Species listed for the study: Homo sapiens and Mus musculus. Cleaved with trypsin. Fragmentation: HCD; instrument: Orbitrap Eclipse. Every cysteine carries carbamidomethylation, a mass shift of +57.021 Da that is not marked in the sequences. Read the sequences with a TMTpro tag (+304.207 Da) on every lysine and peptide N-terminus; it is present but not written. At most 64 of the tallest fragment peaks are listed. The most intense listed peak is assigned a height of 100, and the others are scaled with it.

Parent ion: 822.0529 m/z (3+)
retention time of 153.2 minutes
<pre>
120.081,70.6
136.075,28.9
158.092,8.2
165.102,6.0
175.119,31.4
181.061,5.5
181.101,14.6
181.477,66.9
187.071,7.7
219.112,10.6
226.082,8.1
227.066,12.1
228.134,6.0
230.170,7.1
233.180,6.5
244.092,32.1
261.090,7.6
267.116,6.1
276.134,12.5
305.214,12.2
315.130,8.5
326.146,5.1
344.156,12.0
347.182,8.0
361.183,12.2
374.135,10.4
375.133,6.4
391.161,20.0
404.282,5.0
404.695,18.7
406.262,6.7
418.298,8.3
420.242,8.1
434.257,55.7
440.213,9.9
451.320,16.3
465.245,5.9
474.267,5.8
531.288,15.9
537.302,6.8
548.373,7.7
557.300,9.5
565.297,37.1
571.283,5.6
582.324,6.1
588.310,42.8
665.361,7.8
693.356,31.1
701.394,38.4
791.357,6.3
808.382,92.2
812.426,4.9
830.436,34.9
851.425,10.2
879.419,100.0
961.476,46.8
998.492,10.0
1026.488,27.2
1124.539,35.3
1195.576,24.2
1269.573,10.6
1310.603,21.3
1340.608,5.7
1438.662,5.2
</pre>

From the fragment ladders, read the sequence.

The precursor ion (m/z 822.0529, charge 3+) has a neutral mass of 2463.137 Da.

y ladder from the C-terminus, baseline water + proton = 19.018:
y1 175.119: +156.101 = R
y ion 361.183: +186.064 = a gap that fits W, or A + D, or E + G (order open)
y ion 474.267: +113.084 = L/I
y ion 531.288: +57.021 = G
y ion 588.310: +57.022 = G
y ion 701.394: +113.084 = L/I
y ion 830.436: +129.042 = E
y ion 961.476: +131.040 = M
y ion 1124.539: +163.063 = Y
y ion 1195.576: +71.037 = A
y ion 1310.603: +115.027 = possibly D
y ion 1438.662: +128.059 = Q
Step from the last y ion to MH+: 1025.48 = an unassigned stretch

The b ions, taken from the N-terminus, build up from a proton (1.007):
b1 434.257: +433.250 = E with the terminal +304.21
b2 565.297: +131.040 = M
b3 693.356: +128.059 = Q
b4 808.382: +115.026 = D
b5 879.419: +71.037 = A
b6 1026.488: +147.069 = F
b8 1269.573: +243.085 = a gap that fits D + Q, or E + N, or G + W (order open)
b9 1340.608: +71.035 = A

From these steps alone: EMQDAFQ(115.027 Da)AYMELGGL(186.064 Da)R. L = Leu or Ile.

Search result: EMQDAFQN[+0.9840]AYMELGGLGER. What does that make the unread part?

N[+0.9840] accounts for the 115.027 gap (calc. 115.027).
GE accounts for the 186.064 gap (calc. 186.064).
The whole peptide comes to 2463.137 Da, against 2463.137 measured.

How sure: 0.98
Labelled peaks: 175.119 (y(1)); 361.183 (y(3)); 474.267 (y(4)); 531.288 (y(5)); 588.310 (y(6)); 701.394 (y(7)); 830.436 (y(8)); 961.476 (y(9)); 1124.539 (y(10)); 1195.576 (y(11)); 1310.603 (y(12)); 1438.662 (y(13)); 434.257 (b(1)); 565.297 (b(2)); 693.356 (b(3)); 808.382 (b(4)); 879.419 (b(5)); 1026.488 (b(6)); 1269.573 (b(8)); 1340.608 (b(9)); 158.092 (y(1)-17); 344.156 (y(3)-17); 571.283 (y(6)-17); 812.426 (y(8)-18); 791.357 (b(4)-17); 406.262 (a(1)); 537.302 (a(2)); 665.361 (a(3)); 851.425 (a(5)); 998.492 (a(6)); 187.071 (internal-DA); 219.112 (internal-AF); 228.134 (internal-LGG); 244.092 (internal-QD); 261.090 (internal-ME); 276.134 (internal-FQ); 315.130 (internal-QDA); 375.133 (internal-MQD); 391.161 (internal-FQN[+0.9840]); 120.081 (immonium F); 136.075 (immonium Y); 305.214 (cleaved tag)